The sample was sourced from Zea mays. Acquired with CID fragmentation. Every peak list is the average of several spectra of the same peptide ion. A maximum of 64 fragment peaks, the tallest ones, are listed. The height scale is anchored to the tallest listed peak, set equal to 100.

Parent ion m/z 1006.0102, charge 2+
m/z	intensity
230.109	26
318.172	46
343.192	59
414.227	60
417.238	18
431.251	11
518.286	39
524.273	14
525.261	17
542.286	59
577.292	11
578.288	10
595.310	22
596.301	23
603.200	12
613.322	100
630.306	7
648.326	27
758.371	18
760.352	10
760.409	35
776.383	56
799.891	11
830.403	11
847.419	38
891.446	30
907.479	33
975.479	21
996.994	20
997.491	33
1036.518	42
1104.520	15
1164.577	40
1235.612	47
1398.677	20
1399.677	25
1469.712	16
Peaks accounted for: 230.109 (b2), 318.172 (y3), 343.192 (b3), 414.227 (b4), 417.238 (y4), 518.286 (y5), 524.273 (b5-18), 525.261 (b5-17), 542.286 (b5), 595.310 (b6-18), 596.301 (b6-17), 613.322 (b6), 630.306 (y6-17), 758.371 (b7-18), 760.409 (y7), 776.383 (b7), 830.403 (b8-17), 847.419 (b8), 891.446 (y16^2), 907.479 (y8), 975.479 (b9), 996.994 (precursor-18^2), 997.491 (precursor-17^2), 1036.518 (y9), 1104.520 (b10), 1164.577 (y10), 1235.612 (y11), 1398.677 (y12), 1399.677 (y12+i), 1469.712 (y13)
Sequences that fit: {"TQLAQAYAQEFLETVGNK": "confident"}
Molecular formula: C89H139N23O30 | Explained intensity: 91% | Residues whose order the peaks leave open: T1-Q2, L12-E13, G16-K18